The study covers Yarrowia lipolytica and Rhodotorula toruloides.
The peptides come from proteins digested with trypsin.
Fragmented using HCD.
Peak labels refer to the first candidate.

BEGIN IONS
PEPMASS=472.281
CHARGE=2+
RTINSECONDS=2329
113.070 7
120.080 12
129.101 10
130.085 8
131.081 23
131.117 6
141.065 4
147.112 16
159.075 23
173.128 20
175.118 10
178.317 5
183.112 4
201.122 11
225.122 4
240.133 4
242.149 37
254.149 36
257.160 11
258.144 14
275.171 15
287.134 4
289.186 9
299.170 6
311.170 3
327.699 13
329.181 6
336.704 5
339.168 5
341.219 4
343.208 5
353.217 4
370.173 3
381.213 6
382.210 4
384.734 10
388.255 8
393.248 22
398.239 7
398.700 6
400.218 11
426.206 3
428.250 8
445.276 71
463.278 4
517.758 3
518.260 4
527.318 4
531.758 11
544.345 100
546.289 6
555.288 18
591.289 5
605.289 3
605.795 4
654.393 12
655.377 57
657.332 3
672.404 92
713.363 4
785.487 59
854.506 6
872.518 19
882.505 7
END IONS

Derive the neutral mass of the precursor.
942.547 Da = 2 × (m/z − 1.00728).

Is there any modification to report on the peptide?
No, nothing to report.

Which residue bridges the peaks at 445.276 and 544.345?
The step is 99.069; valine (V) has residue mass 99.068 and matches it.

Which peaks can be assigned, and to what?
147.112 y_1, 275.171 y_2, 388.255 y_3, 445.276 y_4, 544.345 y_5, 672.404 y_6, 336.704 y_6++, 785.487 y_7, 393.248 y_7++, 872.518 y_8, 159.075 b_2, 400.218 b_4, 129.101 y_1-H2O, 130.085 y_1-NH3, 257.160 y_2-H2O, 258.144 y_2-NH3, 428.250 y_4-NH3, 527.318 y_5-NH3, 655.377 y_6-NH3, 384.734 y_7-NH3++, 854.506 y_8-H2O, 141.065 b_2-H2O, 254.149 b_3-H2O, 382.210 b_4-H2O, 131.081 a_2, 463.278 precursor-H2O++, 173.128 int(SL-CO), 183.112 int(SL-H2O), 201.122 int(SL), 242.149 int(LQ), 299.170 int(GLQ), 311.170 int(SLQ-H2O), 329.181 int(SLQ), 341.219 int(LQV), 398.239 int(LQVG)

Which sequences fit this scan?
ASLQVGLQK - 99%

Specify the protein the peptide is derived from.
Midasin (FGENESH: predicted gene_6.433, A0A0K3CGH4, Rhodotorula toruloides), residues 1691 to 1699.

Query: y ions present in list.
y1, y2, y3, y4, y5, y6, y7 and y8.

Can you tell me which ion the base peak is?
The identity of the m/z 544.345 peak is y_5: the last 5 residues (VGLQK), charge 1+.